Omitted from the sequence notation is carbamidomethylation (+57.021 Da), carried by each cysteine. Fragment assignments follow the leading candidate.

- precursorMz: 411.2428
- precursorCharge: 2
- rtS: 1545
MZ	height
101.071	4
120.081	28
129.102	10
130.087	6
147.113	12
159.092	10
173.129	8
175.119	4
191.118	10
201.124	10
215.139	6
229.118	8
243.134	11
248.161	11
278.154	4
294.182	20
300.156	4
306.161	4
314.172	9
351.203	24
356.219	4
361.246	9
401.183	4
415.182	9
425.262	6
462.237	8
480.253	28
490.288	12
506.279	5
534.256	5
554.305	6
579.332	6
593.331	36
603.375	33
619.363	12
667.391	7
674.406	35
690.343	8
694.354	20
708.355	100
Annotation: 147.113 [y1], 248.161 [y2], 361.246 [y3], 490.288 [y4], 603.375 [y5], 674.406 [y6], 129.102 [y1-H2O], 130.087 [y1-NH3], 191.118 [a2], 314.172 [internal ALE], 356.219 [internal LEI], 120.081 [imm(F)]
Sequence: FALEITK
Posterior probability: 99%
Modified residues: none
Precursor mass error: +1.9 ppm
Intensity explained: 32%
Precursor neutral mass: 820.471 Da

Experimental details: The biological material was derived from Polytomella sp. SAG 198.80. Conditions of this sample: strain: SAG 198.80; material: cells; medium: HAP medium with acetate (1 gC/L); time: exponential growth phase. The digesting enzyme was trypsin. The mass spectrometer used for acquisition was Q Exactive HF.